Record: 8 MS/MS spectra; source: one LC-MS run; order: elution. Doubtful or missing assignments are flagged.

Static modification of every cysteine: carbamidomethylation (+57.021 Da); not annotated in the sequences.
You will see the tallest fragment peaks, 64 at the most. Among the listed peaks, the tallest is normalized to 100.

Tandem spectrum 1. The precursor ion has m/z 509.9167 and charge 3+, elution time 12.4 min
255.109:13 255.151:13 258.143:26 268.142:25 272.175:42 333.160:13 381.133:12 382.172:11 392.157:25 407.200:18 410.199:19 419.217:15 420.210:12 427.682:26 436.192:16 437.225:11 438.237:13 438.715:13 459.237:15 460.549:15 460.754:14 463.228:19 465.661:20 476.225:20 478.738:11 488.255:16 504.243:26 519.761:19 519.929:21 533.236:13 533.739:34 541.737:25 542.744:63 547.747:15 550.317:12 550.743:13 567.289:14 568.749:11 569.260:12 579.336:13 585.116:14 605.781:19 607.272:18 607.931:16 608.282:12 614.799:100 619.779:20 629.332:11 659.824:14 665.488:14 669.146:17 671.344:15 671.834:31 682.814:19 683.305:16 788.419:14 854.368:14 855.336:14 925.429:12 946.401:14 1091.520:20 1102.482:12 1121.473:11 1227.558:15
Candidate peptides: {"WLHNEDRMAVEK": 0.90}
Precursor mass error: -1.1 ppm
Observed mass: 1526.728 Da
Annotated peaks:
1091.52  y9
614.80  y10++
410.20  y10+++
671.34  y11++
437.23  b3
476.23  b7++
541.74  b8++
258.14  y2-H2O
605.78  y10-H2O++
419.22  b3-H2O
533.24  b8-NH3++
568.75  b9-NH3++
682.81  b11-NH3++
272.18  a2
504.24  precursor-NH3+++

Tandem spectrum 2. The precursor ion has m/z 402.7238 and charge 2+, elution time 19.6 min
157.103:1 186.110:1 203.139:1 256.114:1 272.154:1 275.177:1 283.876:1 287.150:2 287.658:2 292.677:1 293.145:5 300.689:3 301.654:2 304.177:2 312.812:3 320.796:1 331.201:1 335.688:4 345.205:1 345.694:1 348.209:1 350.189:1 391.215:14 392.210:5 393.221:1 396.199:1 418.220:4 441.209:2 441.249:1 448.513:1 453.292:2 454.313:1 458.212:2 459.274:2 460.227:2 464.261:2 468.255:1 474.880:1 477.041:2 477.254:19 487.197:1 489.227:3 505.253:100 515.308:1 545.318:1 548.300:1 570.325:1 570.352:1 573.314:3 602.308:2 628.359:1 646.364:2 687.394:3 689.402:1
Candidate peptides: {"SLVICGR": 0.35}
Observed mass: 803.433 Da
Annotated peaks:
505.25  y4
573.31  b5

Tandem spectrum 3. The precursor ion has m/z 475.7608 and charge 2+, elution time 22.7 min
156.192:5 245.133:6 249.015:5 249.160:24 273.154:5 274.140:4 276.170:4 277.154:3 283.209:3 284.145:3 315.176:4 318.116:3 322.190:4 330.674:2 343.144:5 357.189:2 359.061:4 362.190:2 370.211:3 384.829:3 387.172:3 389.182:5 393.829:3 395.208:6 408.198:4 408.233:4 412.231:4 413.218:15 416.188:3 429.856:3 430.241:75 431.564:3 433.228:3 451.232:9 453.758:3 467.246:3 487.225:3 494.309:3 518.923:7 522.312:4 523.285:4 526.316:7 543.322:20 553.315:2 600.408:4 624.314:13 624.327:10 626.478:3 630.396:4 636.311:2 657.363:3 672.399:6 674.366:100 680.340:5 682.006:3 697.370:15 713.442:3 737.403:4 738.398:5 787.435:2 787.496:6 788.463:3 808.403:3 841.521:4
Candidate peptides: {"YIMIPASR": 0.95}
Precursor mass error: +1.6 ppm
Observed mass: 949.507 Da
Annotated peaks:
430.24  y4
543.32  y5
674.37  y6
787.44  y7
277.15  b2
408.20  b3
315.18  y3-H2O
412.23  y4-H2O
413.22  y4-NH3
249.16  a2
467.25  precursor-NH3++
245.13  internal IM

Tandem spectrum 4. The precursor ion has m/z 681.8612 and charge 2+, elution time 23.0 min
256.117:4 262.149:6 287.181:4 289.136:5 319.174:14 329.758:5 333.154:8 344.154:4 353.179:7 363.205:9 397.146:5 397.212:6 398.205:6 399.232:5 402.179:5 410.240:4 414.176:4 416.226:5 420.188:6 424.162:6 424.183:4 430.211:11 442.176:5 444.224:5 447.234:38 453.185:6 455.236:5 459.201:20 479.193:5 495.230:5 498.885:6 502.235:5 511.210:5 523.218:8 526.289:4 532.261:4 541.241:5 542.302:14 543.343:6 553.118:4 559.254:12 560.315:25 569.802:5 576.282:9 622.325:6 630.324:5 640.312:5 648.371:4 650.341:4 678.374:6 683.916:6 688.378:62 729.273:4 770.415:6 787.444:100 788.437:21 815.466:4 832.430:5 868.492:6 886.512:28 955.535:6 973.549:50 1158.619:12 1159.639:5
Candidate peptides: {"GFGQSVVQIQGSR": 0.99}
Precursor mass error: +2.0 ppm
Observed mass: 1361.708 Da
Annotated peaks:
262.15  y2
319.17  y3
447.23  y4
560.32  y5
688.38  y6
787.44  y7
886.51  y8
973.55  y9
1158.62  y11
576.28  b6
430.21  y4-NH3
542.30  y5-H2O
770.42  y7-NH3
868.49  y8-H2O
955.54  y9-H2O
459.20  b5-H2O
559.25  b6-NH3
333.15  internal FGQ
420.19  internal FGQS

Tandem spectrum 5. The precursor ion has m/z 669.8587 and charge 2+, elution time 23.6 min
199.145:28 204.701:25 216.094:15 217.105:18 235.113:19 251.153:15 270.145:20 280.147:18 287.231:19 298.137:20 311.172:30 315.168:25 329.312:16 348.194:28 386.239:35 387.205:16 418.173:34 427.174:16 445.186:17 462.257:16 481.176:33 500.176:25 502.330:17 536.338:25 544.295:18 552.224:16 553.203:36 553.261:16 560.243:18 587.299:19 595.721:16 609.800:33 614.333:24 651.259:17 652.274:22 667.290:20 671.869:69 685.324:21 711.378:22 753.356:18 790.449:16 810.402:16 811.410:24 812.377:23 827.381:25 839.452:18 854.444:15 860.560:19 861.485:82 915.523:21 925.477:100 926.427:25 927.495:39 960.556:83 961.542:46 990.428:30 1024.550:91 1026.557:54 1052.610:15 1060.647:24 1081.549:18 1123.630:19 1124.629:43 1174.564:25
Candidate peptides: {"SQVVAGM(+15.99)NYLIK": 0.90}
Precursor mass error: +1.1 ppm
Observed mass: 1337.703 Da
Annotated peaks:
536.34  y4
854.44  y7
925.48  y8
1024.55  y9
1123.63  y10
216.09  b2
315.17  b3
790.45  y7-CH4SO
861.49  y8-CH4SO
960.56  y9-CH4SO
298.14  b3-NH3

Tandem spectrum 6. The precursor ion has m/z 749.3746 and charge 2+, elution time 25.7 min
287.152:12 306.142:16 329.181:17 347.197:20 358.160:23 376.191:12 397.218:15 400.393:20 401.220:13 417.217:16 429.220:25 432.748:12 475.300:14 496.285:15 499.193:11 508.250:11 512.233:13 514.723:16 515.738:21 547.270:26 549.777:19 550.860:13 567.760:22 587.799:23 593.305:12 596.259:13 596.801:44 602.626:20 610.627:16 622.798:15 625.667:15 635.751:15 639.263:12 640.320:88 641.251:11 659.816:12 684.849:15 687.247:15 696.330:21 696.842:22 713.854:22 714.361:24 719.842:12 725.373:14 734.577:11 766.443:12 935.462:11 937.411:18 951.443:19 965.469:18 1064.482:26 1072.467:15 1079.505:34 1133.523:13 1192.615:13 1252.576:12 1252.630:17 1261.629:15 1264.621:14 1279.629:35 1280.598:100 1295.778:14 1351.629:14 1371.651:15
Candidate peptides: {"AFSINFRDAEEAK": 0.99}
Precursor mass error: +5.8 ppm
Observed mass: 1496.735 Da
Annotated peaks:
347.20  y3
547.27  y5
965.47  y8
1079.51  y9
1192.62  y10
596.80  y10++
1279.63  y11
640.32  y11++
713.85  y12++
306.14  b3
1280.60  b11
1351.63  b12
329.18  y3-H2O
587.80  y10-H2O++
1261.63  y11-H2O
401.22  b4-H2O
1133.52  b10-H2O
567.76  b10-NH3++
714.36  y12++ 13C

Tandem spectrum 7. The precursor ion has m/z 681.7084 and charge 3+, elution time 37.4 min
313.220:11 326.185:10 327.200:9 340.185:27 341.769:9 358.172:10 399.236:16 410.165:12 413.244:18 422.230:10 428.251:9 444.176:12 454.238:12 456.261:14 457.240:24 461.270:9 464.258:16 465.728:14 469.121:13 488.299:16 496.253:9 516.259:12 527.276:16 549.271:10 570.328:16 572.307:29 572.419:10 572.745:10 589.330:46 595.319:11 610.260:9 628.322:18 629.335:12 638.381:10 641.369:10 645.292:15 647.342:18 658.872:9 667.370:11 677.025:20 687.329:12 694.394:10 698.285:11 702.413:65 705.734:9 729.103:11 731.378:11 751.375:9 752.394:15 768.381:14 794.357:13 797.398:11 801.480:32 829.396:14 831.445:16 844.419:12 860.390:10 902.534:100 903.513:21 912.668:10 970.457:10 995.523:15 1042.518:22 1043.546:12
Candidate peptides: {"NVIAETTGGQAVTVLQNTVK": 0.90}
Precursor mass error: +1.3 ppm
Organism: Ovis aries
Observed mass: 2042.103 Da
Annotated peaks:
461.27  y4
589.33  y5
702.41  y6
801.48  y7
902.53  y8
327.20  b3
527.28  b5
628.32  b6
1042.52  b11
572.31  y5-NH3
768.38  b8-H2O
457.24  internal LQNT

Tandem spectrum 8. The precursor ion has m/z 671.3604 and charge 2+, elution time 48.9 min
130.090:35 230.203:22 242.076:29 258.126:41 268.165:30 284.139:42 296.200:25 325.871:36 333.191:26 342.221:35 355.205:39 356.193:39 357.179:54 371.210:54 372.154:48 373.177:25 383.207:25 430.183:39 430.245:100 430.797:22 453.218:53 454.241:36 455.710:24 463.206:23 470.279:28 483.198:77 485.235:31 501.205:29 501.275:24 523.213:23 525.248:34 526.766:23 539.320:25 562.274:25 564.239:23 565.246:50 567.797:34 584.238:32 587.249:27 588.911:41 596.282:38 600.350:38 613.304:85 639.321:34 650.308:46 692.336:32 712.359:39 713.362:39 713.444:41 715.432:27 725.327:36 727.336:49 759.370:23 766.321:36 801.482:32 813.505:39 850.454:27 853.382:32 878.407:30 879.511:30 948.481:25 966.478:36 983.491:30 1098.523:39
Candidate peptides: {"AWLQNEQLNLL": 0.90}
Precursor mass error: -1.9 ppm
Observed mass: 1340.706 Da
Annotated peaks:
258.13  b2
371.21  b3
613.30  b5
983.49  b8
596.28  b5-NH3
725.33  b6-NH3
853.38  b7-NH3
966.48  b8-NH3

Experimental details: Sample: Ovis aries. Proteolysis: trypsin. Spectra from timsTOF Pro.